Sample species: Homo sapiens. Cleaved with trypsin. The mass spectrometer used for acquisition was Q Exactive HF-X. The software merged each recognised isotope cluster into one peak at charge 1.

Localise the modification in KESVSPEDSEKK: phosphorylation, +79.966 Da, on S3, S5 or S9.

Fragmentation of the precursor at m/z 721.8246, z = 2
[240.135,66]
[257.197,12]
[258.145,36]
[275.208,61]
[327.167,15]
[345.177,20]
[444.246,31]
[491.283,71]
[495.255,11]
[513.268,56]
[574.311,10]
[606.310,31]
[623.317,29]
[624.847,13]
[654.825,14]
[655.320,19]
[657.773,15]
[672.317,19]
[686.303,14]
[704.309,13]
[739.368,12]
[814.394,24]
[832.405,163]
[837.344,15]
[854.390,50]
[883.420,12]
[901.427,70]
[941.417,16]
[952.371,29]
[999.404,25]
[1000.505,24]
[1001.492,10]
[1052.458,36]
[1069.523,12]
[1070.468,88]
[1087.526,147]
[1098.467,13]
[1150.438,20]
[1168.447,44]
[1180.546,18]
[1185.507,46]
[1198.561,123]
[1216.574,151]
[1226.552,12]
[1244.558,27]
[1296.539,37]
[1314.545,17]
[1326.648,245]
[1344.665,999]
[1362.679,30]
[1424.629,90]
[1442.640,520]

The assignment to S5 agrees with b3 at 345.177, b4 at 444.246 and y8 at 999.404, while the assignment to S3 does not. What is seen for y4 at 491.283, y5 at 606.310 and y7 at 832.405 fits S5 and does not fit S9. It is on S5, making the peptide KESVS[Phospho]PEDSEKK.

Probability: 99%
Fragment ions: b2-H2O = 240.135 | y2-H2O = 257.197 | b2 = 258.145 | y2 = 275.208 | b3-H2O = 327.167 | b3 = 345.177 | b4 = 444.246 | y4 = 491.283 | b5-H3PO4 = 513.268 | y5 = 606.310 | y11++ = 657.773 | int PEDSEK = 686.303 | b7-H3PO4 = 739.368 | y7-H2O = 814.394 | y7 = 832.405 | b7 = 837.344 | b8-H3PO4 = 854.390 | y8-H3PO4 = 901.427 | b9-H3PO4 = 941.417 | b8 = 952.371 | y8 = 999.404 | y9-H3PO4 = 1000.505 | b10-H3PO4 = 1070.468 | y10-H3PO4 = 1087.526 | y9 = 1098.467 | b10-H2O = 1150.438 | b10 = 1168.447 | y10 = 1185.507 | b11-H3PO4 = 1198.561 | y11-H3PO4 = 1216.574 | b11 = 1296.539 | y11 = 1314.545 | p = 1442.640